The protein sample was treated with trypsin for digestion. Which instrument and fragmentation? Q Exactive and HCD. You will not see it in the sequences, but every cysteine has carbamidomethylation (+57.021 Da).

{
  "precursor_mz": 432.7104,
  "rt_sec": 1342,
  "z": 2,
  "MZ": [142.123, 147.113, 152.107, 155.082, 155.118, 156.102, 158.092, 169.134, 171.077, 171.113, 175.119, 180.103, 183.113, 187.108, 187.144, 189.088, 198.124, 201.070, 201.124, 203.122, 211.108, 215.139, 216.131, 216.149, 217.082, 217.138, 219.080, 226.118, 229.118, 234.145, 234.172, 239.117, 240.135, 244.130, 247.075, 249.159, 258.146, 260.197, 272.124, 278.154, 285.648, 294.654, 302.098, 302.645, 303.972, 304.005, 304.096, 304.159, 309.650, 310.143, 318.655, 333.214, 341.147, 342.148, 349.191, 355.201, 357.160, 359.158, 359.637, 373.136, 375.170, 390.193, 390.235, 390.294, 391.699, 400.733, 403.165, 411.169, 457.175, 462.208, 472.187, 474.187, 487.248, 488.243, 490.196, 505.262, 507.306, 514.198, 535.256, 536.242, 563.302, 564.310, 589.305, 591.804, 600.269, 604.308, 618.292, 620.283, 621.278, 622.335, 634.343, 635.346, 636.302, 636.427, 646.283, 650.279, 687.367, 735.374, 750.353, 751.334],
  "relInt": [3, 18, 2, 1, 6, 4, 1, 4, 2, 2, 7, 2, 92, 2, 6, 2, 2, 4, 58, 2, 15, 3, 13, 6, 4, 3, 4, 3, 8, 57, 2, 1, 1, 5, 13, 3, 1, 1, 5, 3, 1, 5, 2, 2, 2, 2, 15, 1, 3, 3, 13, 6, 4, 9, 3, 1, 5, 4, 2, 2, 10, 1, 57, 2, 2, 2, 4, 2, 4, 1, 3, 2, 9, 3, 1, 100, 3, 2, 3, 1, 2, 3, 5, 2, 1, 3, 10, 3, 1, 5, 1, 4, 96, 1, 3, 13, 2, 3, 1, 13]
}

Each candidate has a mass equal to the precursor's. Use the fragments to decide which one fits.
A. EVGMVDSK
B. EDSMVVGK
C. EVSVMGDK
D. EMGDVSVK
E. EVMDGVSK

Candidate E, EVMDGVSK. Matching the b and y ions to the spectrum gives 6 for A, 2 for B, 5 for C, 3 for D and 9 for E.

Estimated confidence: 0.99
Marked peaks: y5 505.26, y6 636.30, a2 201.12, y4 390.24, y2 234.15, y1 147.11, int. MDG 304.10, b2-H2O 211.11, int. MD 247.08, y6++ 318.66, y6-H2O 618.29, y5-H2O 487.25, b3-H2O 342.15, b2 229.12, y3 333.21, int. DGV 272.12, y5-H2O++ 244.13, int. DGVS 359.16, int. VMDG 403.17, b4-H2O 457.18, int. MD-CO 219.08, y6-NH3++ 310.14, y7 735.37, y6-H2O++ 309.65, b5-H2O 514.20, y4-NH3++ 187.11